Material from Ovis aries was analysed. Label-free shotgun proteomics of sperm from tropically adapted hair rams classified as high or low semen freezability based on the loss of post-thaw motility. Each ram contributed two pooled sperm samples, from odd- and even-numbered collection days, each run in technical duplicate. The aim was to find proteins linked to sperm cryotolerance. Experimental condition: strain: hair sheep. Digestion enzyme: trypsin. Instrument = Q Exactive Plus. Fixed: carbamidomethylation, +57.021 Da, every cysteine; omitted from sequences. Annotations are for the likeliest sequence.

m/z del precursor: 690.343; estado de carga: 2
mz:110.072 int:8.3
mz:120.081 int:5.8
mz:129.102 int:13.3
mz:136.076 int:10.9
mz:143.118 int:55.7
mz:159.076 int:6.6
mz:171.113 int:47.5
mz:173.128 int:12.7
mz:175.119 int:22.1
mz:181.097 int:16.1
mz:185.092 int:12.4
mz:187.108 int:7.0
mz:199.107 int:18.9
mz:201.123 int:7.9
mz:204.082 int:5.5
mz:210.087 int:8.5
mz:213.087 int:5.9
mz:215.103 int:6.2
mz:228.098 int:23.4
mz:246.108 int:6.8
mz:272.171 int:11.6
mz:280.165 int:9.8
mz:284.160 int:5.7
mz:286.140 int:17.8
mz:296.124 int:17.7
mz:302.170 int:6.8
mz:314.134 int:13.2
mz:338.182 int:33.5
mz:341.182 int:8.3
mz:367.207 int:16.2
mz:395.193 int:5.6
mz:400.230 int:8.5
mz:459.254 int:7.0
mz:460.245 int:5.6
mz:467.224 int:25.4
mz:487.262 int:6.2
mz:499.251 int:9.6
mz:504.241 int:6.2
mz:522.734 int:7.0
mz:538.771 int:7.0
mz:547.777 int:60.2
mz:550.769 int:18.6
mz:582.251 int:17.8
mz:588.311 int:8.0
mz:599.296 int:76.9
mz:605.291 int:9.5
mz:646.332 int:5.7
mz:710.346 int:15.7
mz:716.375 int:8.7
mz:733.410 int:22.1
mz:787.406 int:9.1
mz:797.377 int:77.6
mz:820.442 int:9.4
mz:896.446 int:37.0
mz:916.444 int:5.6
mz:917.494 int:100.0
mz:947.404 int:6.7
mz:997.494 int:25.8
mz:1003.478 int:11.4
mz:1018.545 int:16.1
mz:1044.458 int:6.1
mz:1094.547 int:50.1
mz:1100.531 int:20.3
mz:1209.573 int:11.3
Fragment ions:
ion	m/z
y1+ +R	175.119
y2+ +Y	338.182
y3+ +E	467.224
y4+ +D	582.251
y5+ +K	710.346
y6+ +S	797.377
y7+ +V	896.446
y8+ +T	997.494
y8++	499.251
y9+ +P	1094.547
y9++	547.777
y10+ +D	1209.573
y10++	605.291
b2+ +AV	171.113
b3+ +D	286.140
y9-H2O++	538.771
a2+	143.118
int TV-CO	173.128
int PT-H2O	181.097
int DP-CO	185.092
int VS	187.108
int PT	199.107
int TV	201.123
int DP	213.087
int VD	215.103
int DPT-H2O	296.124
int DPT	314.134
Imm-Y	136.076
Candidate: AVDPTVSKDEYR
Probability correct: 0.99
Not ruled out: n/a
Modified residues: none | Calculated mass: 1378.6729 Da | Matched intensity: 56% | Backbone bonds with an ion: 10 of 11 | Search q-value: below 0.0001 | Protein: Uncharacterized protein (JEQ12_011130, A0A6P3EQJ2) | Protein positions: 33-44 | Protein's organism: Ovis aries | Stretches of unproven order: A1-V2